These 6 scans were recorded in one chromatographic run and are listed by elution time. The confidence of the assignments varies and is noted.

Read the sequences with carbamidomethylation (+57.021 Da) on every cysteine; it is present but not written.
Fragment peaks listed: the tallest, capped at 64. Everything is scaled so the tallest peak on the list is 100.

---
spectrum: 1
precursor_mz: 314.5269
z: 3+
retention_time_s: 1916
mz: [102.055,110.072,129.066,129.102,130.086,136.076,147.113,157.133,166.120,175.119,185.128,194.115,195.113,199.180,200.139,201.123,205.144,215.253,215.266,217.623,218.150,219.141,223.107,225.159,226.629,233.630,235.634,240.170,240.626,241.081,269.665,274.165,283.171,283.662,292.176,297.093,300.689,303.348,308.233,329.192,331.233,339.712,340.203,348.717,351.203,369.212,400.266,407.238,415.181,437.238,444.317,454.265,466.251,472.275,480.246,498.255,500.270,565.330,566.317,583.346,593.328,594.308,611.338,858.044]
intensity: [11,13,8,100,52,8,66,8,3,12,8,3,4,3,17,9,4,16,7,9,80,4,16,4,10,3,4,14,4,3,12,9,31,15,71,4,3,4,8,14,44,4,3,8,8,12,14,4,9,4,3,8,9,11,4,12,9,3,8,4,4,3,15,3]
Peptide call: [+26.0157]-DVKEILAK 0.80
Labelled peaks: y1+ = 147.11 | y2+ = 218.15 | y3+ = 331.23 | y3++ = 166.12 | y4+ = 444.32 | b3+ = 369.21 | b4+ = 498.26 | b5+ = 611.34 | y1-H2O+ = 129.10 | y1-NH3+ = 130.09 | y2-H2O+ = 200.14 | y2-NH3+ = 201.12 | b2-H2O+ = 223.11 | b3-H2O+ = 351.20 | b4-H2O+ = 480.25 | b4-H2O++ = 240.63 | b5-H2O+ = 593.33 | b5-NH3+ = 594.31 | a5+ = 583.35 | immonium E = 102.06

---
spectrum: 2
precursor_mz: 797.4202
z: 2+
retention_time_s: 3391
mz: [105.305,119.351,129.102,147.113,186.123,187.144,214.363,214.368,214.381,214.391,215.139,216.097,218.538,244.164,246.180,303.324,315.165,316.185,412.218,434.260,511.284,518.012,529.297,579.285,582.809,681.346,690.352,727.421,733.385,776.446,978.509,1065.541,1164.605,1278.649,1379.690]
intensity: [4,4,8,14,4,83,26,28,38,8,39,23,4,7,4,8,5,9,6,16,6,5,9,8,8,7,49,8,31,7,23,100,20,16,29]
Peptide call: TITNVSSDVKD[+14.0157]SSVK 0.50; else TITNVSSDVK[+14.0157]DSSVK 0.10
Same sequence; the site is what is uncertain.
Labelled peaks (top candidate): y1+ = 147.11 | y2+ = 246.18 | y7+ = 776.45 | y9+ = 978.51 | y10+ = 1065.54 | y11+ = 1164.61 | y11++ = 582.81 | y12+ = 1278.65 | y13+ = 1379.69 | y13++ = 690.35 | b2+ = 215.14 | b3+ = 316.19 | b5+ = 529.30 | y1-H2O+ = 129.10 | y13-H2O++ = 681.35 | b4-H2O+ = 412.22 | b5-H2O+ = 511.28 | b11-NH3++ = 579.29 | a2+ = 187.14 | TN internal = 216.10 | TNV internal = 315.17

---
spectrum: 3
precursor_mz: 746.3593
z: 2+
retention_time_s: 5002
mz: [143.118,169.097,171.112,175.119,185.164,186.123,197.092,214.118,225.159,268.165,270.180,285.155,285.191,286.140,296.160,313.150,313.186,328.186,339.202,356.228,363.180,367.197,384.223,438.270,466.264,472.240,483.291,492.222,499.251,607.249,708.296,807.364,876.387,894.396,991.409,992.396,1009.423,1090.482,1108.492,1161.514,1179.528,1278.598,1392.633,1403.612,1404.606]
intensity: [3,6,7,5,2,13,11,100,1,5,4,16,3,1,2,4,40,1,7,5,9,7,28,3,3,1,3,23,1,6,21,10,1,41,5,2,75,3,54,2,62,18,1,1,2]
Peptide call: VANVN[+0.9840]EGM[+15.9949]ITANNK 0.60
Labelled peaks: y10+ = 1108.49 | y13+ = 1392.63 | b2+ = 171.11 | b3+ = 285.16 | b4+ = 384.22 | b5+ = 499.25 | y10-H2O+ = 1090.48 | b4-NH3+ = 367.20 | a2+ = 143.12 | a4+ = 356.23

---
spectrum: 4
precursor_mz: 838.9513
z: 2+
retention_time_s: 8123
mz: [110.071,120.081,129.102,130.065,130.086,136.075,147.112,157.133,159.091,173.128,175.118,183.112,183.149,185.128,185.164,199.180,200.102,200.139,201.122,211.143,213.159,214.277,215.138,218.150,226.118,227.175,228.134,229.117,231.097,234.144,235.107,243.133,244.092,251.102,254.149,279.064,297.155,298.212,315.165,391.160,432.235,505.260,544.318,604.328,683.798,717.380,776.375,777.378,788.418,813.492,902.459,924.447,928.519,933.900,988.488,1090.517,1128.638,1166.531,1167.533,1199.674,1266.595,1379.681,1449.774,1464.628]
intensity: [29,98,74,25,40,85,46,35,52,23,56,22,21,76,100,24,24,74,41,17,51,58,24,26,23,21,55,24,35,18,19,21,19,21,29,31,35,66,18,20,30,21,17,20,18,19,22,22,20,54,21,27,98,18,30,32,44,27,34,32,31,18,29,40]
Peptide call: IAIIVNEFGDVGVDSK isolated at M+1 0.99
Labelled peaks: y1+ = 147.11 | y2+ = 234.14 | y5+ = 505.26 | y6+ = 604.33 | y8+ = 776.38 | y11+ = 1166.53 | b2+ = 185.13 | b3+ = 298.21 | y1-H2O+ = 129.10 | y1-NH3+ = 130.09 | a2+ = 157.13 | NEF internal = 391.16 | immonium F = 120.08 | y8+ M+1 = 777.38 | y11+ M+1 = 1167.53

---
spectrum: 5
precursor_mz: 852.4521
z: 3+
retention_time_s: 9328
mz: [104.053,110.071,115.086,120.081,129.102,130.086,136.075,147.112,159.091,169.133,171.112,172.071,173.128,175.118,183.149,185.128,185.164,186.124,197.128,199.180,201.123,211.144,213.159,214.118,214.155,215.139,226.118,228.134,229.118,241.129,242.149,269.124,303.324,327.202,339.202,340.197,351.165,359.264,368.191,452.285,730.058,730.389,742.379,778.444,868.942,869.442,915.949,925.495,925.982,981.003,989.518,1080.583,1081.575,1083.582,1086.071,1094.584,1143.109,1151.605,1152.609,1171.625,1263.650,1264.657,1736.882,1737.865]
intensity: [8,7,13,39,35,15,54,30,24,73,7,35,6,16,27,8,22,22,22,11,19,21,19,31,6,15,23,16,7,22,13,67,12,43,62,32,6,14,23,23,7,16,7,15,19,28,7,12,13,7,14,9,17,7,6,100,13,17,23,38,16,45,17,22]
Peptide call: GNPVPIQLPIGAEENFQGVVDLVK with a sodium ion in place of a proton (+21.982 Da) (unlocalised) 0.40
Labelled peaks: y1+ = 147.11 | y3+ = 359.26 | y16+ = 1736.88 | y16++ = 868.94 | y18++ = 989.52 | y20++ = 1094.58 | b2+ = 172.07 | b3+ = 269.12 | b4+ = 368.19 | y1-H2O+ = 129.10 | y1-NH3+ = 130.09 | y18-NH3++ = 981.00 | y20-NH3++ = 1086.07 | b4-NH3+ = 351.17 | a3+ = 241.13 | a4+ = 340.20 | IGA internal = 242.15 | PIQ internal = 339.20 | PIQL internal = 452.29 | immonium F = 120.08 | y16++ M+1 = 869.44

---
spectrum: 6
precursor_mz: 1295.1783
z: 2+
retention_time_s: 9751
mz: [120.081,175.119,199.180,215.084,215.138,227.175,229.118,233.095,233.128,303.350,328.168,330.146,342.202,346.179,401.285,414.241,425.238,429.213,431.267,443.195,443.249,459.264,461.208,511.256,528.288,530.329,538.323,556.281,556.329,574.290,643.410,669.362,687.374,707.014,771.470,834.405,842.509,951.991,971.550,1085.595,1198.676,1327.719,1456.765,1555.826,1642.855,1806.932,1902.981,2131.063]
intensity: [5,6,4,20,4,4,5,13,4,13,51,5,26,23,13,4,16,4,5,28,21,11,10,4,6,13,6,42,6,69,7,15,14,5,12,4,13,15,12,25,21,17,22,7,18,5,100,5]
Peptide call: MTLIDIPYSVEELNT[+27.9949]AQLELIR 0.90
Labelled peaks: y1+ = 175.12 | y3+ = 401.29 | y4+ = 530.33 | y5+ = 643.41 | y6+ = 771.47 | y7+ = 842.51 | y8+ = 971.55 | y9+ = 1085.60 | y10+ = 1198.68 | y11+ = 1327.72 | y12+ = 1456.77 | y13+ = 1555.83 | y14+ = 1642.86 | y16+ = 1902.98 | y16++ = 951.99 | b2+ = 233.10 | b3+ = 346.18 | b4+ = 459.26 | b5+ = 574.29 | b6+ = 687.37 | b2-H2O+ = 215.08 | b3-H2O+ = 328.17 | b5-H2O+ = 556.28 | b6-H2O+ = 669.36 | a4+ = 431.27 | LI-CO internal = 199.18 | TL internal = 215.14 | LI internal = 227.18 | ID internal = 229.12 | LID internal = 342.20 | TLID internal = 443.25

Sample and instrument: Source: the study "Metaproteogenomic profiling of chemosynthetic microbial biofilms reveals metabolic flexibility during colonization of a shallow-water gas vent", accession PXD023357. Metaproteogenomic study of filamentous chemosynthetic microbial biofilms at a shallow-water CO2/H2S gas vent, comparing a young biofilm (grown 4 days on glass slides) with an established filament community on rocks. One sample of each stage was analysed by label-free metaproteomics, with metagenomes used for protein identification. Enzyme: trypsin.